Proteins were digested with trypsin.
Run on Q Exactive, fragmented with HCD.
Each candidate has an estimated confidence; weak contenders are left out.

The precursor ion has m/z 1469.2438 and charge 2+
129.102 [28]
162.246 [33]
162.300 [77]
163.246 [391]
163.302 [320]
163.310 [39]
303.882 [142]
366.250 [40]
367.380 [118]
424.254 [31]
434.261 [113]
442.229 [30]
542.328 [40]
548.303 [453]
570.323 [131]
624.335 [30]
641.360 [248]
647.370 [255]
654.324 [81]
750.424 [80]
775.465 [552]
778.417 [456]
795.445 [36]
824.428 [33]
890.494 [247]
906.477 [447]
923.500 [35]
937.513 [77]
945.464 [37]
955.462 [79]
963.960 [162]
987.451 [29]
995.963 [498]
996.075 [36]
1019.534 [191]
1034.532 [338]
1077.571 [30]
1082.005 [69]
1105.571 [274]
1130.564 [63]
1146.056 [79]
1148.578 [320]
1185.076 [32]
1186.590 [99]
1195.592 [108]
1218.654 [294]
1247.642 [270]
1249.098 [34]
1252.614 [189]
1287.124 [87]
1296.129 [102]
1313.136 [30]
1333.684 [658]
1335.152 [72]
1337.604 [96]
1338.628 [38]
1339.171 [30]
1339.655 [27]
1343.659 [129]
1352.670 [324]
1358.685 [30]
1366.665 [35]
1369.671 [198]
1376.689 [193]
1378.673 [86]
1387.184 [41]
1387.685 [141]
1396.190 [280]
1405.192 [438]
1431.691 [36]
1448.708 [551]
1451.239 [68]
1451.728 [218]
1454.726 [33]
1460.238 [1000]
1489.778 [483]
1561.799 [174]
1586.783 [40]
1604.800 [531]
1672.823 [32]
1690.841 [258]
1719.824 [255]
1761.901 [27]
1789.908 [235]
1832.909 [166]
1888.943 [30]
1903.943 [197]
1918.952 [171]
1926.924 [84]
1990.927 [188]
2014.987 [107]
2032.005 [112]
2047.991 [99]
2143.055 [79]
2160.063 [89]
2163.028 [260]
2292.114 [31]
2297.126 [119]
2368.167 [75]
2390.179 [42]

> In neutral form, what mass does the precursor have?
(m/z − 1.00728) × 2 = 2936.473 Da.

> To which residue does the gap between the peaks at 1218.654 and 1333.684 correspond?
The gap amounts to 115.030; the matching residue is aspartate (D) at residue mass 115.027.

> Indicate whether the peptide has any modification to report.
Yes, this peptide carries deamidation on Q15.

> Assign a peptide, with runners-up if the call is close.
KALQEAHQQALDDLQ[+0.9840]VEEDKVNSLSK 99%

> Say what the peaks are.
129.102 = y(1)-H2O; 424.254 = b(4)-NH3; 434.261 = y(4); 442.229 = internal ALQE; 542.328 = a(5); 548.303 = y(5); 570.323 = b(5); 624.335 = b(6)-NH3; 641.360 = b(6); 647.370 = y(6); 750.424 = a(7); 775.465 = y(7); 778.417 = b(7); 890.494 = y(8); 906.477 = b(8); 1019.534 = y(9); 1034.532 = b(9); 1077.571 = a(10); 1082.005 = b(19)²⁺; 1105.571 = b(10); 1130.564 = y(10)-H2O; 1146.056 = b(20)²⁺; 1148.578 = y(10); 1186.590 = b(21)-H2O²⁺; 1195.592 = b(21)²⁺; 1218.654 = b(11); 1247.642 = y(11); 1249.098 = y(22)²⁺; 1252.614 = b(22)²⁺; 1287.124 = b(23)-H2O²⁺; 1296.129 = b(23)²⁺; 1313.136 = y(23)²⁺; 1333.684 = b(12); 1343.659 = b(24)-H2O²⁺; 1352.670 = b(24)²⁺; 1358.685 = y(12)-H2O; 1369.671 = y(24)²⁺; 1376.689 = y(12); 1387.184 = b(25)-H2O²⁺; 1387.685 = b(25)-NH3²⁺; 1396.190 = b(25)²⁺; 1405.192 = y(25)²⁺; 1431.691 = b(13)-NH3; 1448.708 = b(13); 1460.238 = precursor-H2O²⁺; 1489.778 = y(13); 1561.799 = b(14); 1586.783 = y(14)-H2O; 1604.800 = y(14); 1672.823 = b(15)-H2O; 1690.841 = b(15); 1719.824 = y(15); 1761.901 = a(16); 1789.908 = b(16); 1832.909 = y(16); 1903.943 = y(17); 1918.952 = b(17); 2014.987 = y(18)-NH3; 2032.005 = y(18); 2047.991 = b(18); 2160.063 = y(19); 2163.028 = b(19); 2297.126 = y(20); 2368.167 = y(21); 2390.179 = b(21)

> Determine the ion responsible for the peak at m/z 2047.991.
The signal at m/z 2047.991 is annotated b(18): the first 18 residues (KALQEAHQQALDDLQVEE), charge 1+.

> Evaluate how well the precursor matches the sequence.
The expected m/z is 1469.2436, making the error +0.1 ppm.

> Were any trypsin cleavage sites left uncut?
Cleavage did not occur after K1 and K20; the total is 2.